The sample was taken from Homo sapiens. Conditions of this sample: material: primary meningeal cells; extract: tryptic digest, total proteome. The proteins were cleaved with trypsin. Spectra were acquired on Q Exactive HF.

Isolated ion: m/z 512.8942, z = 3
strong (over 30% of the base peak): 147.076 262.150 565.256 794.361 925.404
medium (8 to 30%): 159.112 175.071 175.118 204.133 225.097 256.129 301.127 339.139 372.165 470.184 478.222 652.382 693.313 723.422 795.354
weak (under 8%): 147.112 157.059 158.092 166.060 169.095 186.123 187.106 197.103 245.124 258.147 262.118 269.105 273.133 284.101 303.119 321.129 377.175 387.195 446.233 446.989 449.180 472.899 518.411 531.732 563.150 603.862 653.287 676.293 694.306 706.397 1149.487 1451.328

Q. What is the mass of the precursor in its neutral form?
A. Neutral mass: 1535.661 Da; formula: (m/z − 1.00728) × 3.

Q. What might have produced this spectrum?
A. SSVNSHMTQSTDSR
Certainty: secure, 99%

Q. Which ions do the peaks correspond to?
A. 175.12 -> y1, 262.15 -> y2, 377.18 -> y3, 478.22 -> y4, 565.26 -> y5, 693.31 -> y6, 794.36 -> y7, 925.40 -> y8, 531.73 -> y9++, 1149.49 -> y10, 175.07 -> b2, 372.17 -> b7++, 158.09 -> y1-NH3, 245.12 -> y2-NH3, 676.29 -> y6-NH3, 157.06 -> b2-H2O, 256.13 -> b3-H2O, 147.08 -> a2, 159.11 -> internal SV-CO, 169.10 -> internal SV-H2O, 187.11 -> internal SV, 197.10 -> internal SH-CO, 225.10 -> internal SH, 269.11 -> internal HM, 321.13 -> internal NSH-H2O, 339.14 -> internal NSH, 470.18 -> internal NSHM

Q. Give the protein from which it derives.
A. CDKN2A-interacting protein (CDKN2AIP, Q9NXV6), residues 250 to 263.

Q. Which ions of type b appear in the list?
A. b2 and b7.